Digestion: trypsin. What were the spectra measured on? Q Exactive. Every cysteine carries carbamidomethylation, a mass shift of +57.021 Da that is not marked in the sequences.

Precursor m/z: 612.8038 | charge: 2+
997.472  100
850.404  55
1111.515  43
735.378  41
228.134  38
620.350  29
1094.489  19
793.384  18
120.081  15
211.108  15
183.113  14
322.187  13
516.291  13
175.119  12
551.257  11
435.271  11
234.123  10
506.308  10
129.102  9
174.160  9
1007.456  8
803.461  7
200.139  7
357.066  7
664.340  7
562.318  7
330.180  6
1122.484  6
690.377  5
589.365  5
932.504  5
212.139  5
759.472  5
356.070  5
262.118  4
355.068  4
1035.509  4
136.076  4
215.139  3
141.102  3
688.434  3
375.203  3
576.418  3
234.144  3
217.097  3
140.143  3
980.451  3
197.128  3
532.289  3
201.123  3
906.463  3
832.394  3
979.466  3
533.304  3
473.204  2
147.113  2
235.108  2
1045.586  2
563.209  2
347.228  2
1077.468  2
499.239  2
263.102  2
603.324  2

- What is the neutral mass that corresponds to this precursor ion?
  (m/z − 1.00728) × 2 = 1223.593 Da.

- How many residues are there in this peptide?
  Residues: 10.

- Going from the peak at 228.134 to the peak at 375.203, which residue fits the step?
  Difference 147.069, in line with phenylalanine (F) (residue mass 147.068).

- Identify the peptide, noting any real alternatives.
  LNFDDNALFR
How sure: confident, 99%
Runners-up: none found

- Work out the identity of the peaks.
  120.081 [immonium F]; 175.119 [y1]; 200.139 [a2]; 211.108 [b2-17]; 228.134 [b2]; 234.123 [internal NF-28]; 235.108 [internal FD-28]; 262.118 [internal NF]; 263.102 [internal FD]; 322.187 [y2]; 375.203 [b3]; 435.271 [y3]; 473.204 [b4-17]; 499.239 [y8^2+]; 506.308 [y4]; 603.324 [y5-17]; 620.350 [y5]; 735.378 [y6]; 832.394 [y7-18]; 850.404 [y7]; 979.466 [y8-18]; 980.451 [y8-17]; 997.472 [y8]; 1094.489 [y9-17]; 1111.515 [y9]